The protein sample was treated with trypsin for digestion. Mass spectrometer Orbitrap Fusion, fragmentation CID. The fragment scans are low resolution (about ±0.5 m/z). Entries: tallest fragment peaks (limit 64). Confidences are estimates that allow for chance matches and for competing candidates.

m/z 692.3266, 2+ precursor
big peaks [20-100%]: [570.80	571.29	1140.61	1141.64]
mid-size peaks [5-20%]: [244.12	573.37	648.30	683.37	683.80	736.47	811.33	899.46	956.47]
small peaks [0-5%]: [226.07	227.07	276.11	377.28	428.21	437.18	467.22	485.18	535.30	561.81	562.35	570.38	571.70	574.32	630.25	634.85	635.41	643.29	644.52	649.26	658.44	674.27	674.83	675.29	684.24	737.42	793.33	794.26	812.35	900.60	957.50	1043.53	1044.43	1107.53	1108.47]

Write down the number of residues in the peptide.
12 residues in total.

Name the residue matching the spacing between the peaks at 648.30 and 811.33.
With a residue mass of 163.06, tyrosine (Y) matches the gap of 163.03.

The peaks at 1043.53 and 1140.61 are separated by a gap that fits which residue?
The two peaks differ by 97.08; this matches proline (P), residue mass 97.05.

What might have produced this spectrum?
{"DQPSGYYPVTTR": "99%"}

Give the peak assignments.
377.28 y3 | 573.37 y5 | 736.47 y6 | 899.46 y7 | 956.47 y8 | 1043.53 y9 | 1140.61 y10 | 570.80 y10^2+ | 634.85 y11^2+ | 244.12 b2 | 428.21 b4 | 485.18 b5 | 648.30 b6 | 811.33 b7 | 561.81 y10-18^2+ | 226.07 b2-18 | 227.07 b2-17 | 467.22 b5-18 | 630.25 b6-18 | 793.33 b7-18 | 683.37 parent-18^2+ | 574.32 y5 13C | 649.26 b6 13C | 737.42 y6 13C | 812.35 b7 13C | 900.60 y7 13C | 957.50 y8 13C | 1044.43 y9 13C | 1141.64 y10 13C

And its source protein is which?
VCBS repeat-containing protein (AB1Y20_021665, A0AB34JKC1), residues 1150 to 1161.